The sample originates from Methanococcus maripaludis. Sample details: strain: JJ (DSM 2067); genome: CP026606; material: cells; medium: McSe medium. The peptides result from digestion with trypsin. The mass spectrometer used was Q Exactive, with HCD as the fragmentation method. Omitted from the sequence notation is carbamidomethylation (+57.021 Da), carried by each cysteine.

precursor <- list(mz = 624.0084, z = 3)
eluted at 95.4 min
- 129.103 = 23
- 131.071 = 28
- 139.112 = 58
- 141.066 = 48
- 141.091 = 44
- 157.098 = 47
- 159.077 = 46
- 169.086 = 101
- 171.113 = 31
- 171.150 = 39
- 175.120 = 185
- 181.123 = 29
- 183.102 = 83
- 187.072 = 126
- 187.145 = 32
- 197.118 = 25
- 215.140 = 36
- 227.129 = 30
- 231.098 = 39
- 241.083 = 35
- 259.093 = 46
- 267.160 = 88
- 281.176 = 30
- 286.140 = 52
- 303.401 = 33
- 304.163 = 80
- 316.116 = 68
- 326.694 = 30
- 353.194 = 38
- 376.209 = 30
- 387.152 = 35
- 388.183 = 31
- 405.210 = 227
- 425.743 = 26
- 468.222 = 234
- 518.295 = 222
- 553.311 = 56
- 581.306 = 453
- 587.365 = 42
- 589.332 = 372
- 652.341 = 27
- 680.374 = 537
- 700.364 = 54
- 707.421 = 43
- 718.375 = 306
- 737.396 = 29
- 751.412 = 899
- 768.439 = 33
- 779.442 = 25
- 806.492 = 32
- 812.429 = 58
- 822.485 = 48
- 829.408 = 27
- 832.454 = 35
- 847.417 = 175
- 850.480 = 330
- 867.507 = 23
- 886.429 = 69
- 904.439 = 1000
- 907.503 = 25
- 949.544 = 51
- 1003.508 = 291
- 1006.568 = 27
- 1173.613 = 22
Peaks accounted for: 175.120 y1 +R, 304.163 y2 +E, 405.210 y3 +T, 518.295 y4 +L, 589.332 y5 +A, 718.375 y6 +E, 847.417 y7 +E, 904.439 y8 +G, 1003.508 y9 +V, 1173.613 y11 +AV, 768.439 b7, 867.507 b8 +V, 388.183 y3-NH3, 700.364 y6-H2O, 829.408 y7-H2O, 886.429 y8-H2O, 353.194 b3-NH3, 468.222 b4-NH3, 581.306 b5-NH3, 680.374 b6-NH3, 751.412 b7-NH3, 376.209 b7-NH3++, 850.480 b8-NH3, 425.743 b8-NH3++, 949.544 b9-NH3, 1006.568 b10-NH3, 129.103 internal-VG-CO, 157.098 internal-VG, 159.077 internal-GE-CO, 171.113 internal-VA, 187.072 internal-GE, 187.145 internal-LT-CO, 215.140 internal-LT, 231.098 internal-TE, 241.083 internal-EE-H2O, 259.093 internal-EE, 286.140 internal-VGE, 316.116 internal-GEE, 387.152 internal-GEEA
Putative IDs:
* (carb)-GLRDLVAVVGEEALTER (very likely, 90%)
Molecular formula: C79H136N24O28 | Calculated monoisotopic mass: 1868.9956 Da | Error: +4.2 ppm | Share of listed intensity explained: 85% | Bonds covered: 11 of 16 | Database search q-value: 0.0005 | Organism: Methanococcus maripaludis | Measured neutral mass: 1869.003 Da